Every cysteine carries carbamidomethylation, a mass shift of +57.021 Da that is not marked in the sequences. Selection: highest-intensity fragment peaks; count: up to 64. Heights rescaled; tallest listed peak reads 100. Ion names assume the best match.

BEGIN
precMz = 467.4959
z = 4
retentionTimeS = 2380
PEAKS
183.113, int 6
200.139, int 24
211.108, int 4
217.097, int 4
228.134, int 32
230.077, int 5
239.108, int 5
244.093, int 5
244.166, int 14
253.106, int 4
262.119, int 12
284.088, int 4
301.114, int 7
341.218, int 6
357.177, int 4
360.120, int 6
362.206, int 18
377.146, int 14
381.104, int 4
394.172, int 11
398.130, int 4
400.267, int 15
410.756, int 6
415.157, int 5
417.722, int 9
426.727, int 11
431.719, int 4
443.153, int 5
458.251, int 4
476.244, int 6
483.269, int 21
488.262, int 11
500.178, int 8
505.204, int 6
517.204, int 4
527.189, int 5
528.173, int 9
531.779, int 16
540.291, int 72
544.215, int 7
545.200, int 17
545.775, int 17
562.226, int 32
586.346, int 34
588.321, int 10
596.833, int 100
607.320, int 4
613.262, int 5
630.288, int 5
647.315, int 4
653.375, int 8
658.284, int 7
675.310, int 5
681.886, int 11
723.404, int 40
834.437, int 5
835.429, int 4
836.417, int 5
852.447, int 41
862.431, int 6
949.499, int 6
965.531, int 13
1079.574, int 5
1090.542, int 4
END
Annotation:
m/z 244.166: y2
m/z 400.267: y3
m/z 586.346: y4
m/z 723.404: y5
m/z 362.206: y5++
m/z 852.447: y6
m/z 426.727: y6++
m/z 965.531: y7
m/z 483.269: y7++
m/z 1079.574: y8
m/z 540.291: y8++
m/z 596.833: y9++
m/z 653.375: y10++
m/z 681.886: y11++
m/z 262.119: b2
m/z 377.146: b3
m/z 505.204: b4
m/z 562.226: b5
m/z 675.310: b6
m/z 834.437: y6-H2O
m/z 417.722: y6-H2O++
m/z 531.779: y8-NH3++
m/z 588.321: y9-NH3++
m/z 360.120: b3-NH3
m/z 544.215: b5-H2O
m/z 545.200: b5-NH3
m/z 658.284: b6-NH3
m/z 647.315: a6
m/z 200.139: int LN-CO
m/z 228.134: int LN
m/z 230.077: int ND
m/z 244.093: int DQ
m/z 301.114: int DQG
m/z 341.218: int LLN
m/z 357.177: int NIE
m/z 415.157: int NDQG
Peptide call: FNDQGLLNIEHWRPK (prob. 0.99)
Modified residues: none
Molecular formula: C85H127N25O23
Monoisotopic mass: 1865.9537 Da
Intensity explained: 80%
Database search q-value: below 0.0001
Neutral mass: 1865.954 Da
Stretches of unproven order: F1-N2, P14-K15

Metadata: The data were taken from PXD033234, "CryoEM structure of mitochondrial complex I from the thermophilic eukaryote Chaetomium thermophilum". The sample is from Thermochaetoides thermophila. Sample details: material: purified mitochondrial complex I. Digestion protease: trypsin. The mass spectrometer used was Orbitrap Fusion Lumos, with HCD as the fragmentation method.